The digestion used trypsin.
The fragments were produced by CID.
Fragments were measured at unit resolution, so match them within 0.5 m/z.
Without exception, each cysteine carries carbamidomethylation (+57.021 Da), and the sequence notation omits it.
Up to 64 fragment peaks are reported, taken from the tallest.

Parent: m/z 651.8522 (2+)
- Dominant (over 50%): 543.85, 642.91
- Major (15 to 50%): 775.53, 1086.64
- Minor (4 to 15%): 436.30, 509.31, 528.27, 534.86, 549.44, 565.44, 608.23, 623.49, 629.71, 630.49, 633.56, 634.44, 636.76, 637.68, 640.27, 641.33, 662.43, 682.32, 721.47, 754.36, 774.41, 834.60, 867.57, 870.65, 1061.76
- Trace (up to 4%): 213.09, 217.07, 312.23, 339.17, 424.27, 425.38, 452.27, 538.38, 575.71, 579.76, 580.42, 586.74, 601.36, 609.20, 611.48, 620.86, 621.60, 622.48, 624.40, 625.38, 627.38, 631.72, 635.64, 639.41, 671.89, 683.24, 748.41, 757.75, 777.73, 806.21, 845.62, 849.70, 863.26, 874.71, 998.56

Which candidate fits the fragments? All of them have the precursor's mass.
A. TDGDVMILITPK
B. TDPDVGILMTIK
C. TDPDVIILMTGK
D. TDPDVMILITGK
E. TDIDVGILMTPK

Result: C, TDPDVIILMTGK. Totals of matched b and y ions: 5 for A, 7 for B, 14 for C, 8 for D and 4 for E.

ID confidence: 99%
Labelled peaks: 217.07 (b2), 436.30 (y4), 528.27 (b5), 543.85 (y10^2+), 549.44 (y5), 641.33 (b6), 642.91 (parent-H2O^2+), 662.43 (y6), 754.36 (b7), 775.53 (y7), 867.57 (b8), 874.71 (y8), 998.56 (b9), 1086.64 (y10)